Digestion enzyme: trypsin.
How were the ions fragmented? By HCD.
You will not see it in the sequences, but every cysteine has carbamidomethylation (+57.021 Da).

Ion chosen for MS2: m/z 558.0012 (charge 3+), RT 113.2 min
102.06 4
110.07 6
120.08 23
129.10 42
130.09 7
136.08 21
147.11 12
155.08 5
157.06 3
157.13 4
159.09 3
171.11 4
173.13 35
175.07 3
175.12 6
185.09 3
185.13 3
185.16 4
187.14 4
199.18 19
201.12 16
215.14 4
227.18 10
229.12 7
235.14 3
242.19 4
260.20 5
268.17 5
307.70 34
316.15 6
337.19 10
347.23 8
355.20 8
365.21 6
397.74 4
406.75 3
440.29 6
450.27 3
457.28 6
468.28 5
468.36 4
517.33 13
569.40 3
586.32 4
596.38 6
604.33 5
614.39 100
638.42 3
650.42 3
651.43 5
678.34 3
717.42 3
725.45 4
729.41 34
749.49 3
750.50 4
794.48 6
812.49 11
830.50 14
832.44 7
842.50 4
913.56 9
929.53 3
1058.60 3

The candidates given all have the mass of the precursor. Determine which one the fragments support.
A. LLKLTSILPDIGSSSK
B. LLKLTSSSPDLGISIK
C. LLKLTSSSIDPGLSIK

Chosen: C (LLKLTSSSIDPGLSIK). Compare the matched b and y ions: 4 for A, 10 for B and 15 for C.

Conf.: 0.99
Matched peaks:
mz,ion
129.10,y1-H2O
130.09,y1-NH3
147.11,y1
155.08,PG internal
157.06,SS-H2O internal
171.11,GL internal
173.13,SI-CO internal
175.07,SS internal
187.14,LT-CO internal
199.18,a2
201.12,SI internal
215.14,LT internal
227.18,b2
229.12,ID internal
242.19,y2-H2O
260.20,y2
268.17,PGL internal
307.70,y6 2+
316.15,SID internal
347.23,y3
355.20,PGLS internal
365.21,y7 2+
406.75,b8-H2O 2+
468.28,PGLSI internal
468.36,b4
517.33,y5
569.40,b5
596.38,y6-H2O
614.39,y6
638.42,b6-H2O
725.45,b7-H2O
729.41,y7
812.49,b8-H2O
830.50,b8
842.50,y8
929.53,y9
1058.60,b10